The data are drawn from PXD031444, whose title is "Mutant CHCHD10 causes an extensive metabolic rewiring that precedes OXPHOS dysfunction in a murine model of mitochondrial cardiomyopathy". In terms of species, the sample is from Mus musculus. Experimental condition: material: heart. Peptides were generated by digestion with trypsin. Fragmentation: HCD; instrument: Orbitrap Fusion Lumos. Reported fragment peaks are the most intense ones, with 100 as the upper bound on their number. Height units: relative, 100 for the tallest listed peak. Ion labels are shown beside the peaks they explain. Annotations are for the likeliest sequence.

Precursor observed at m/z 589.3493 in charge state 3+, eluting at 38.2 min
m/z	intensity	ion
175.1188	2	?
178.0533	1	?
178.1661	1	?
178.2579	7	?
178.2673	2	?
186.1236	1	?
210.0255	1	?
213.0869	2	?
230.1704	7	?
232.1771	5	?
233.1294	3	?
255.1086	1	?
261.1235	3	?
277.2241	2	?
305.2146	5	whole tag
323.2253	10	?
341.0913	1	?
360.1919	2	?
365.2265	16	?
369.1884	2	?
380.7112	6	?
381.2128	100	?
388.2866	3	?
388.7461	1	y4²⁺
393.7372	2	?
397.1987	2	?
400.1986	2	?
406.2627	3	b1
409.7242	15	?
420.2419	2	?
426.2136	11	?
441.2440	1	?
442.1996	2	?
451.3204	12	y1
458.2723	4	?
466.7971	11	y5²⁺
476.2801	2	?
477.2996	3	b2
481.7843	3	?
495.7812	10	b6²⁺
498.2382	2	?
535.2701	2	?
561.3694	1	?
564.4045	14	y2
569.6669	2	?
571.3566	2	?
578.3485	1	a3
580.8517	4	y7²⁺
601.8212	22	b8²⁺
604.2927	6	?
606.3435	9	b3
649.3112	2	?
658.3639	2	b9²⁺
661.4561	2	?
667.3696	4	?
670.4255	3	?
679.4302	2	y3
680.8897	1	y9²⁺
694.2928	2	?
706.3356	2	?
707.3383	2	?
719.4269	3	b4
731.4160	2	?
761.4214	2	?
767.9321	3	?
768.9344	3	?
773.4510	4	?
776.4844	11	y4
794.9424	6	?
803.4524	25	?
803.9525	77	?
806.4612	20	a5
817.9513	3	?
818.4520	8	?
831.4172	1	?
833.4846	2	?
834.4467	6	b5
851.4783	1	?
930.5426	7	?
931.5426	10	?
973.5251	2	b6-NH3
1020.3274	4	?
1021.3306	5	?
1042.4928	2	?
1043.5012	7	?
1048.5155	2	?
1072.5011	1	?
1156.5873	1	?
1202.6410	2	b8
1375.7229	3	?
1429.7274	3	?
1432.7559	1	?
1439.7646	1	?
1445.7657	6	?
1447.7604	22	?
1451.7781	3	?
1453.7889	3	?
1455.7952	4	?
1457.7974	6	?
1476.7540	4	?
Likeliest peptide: [TMTpro]-TAELDRPDIK[TMTpro] [firm]
Molecular formula: C65[13C]14H134N16[15N]4O24
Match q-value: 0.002
From protein: Nebulette (Nebl, Q0II04)
Protein positions: 174-183
Species: Mus musculus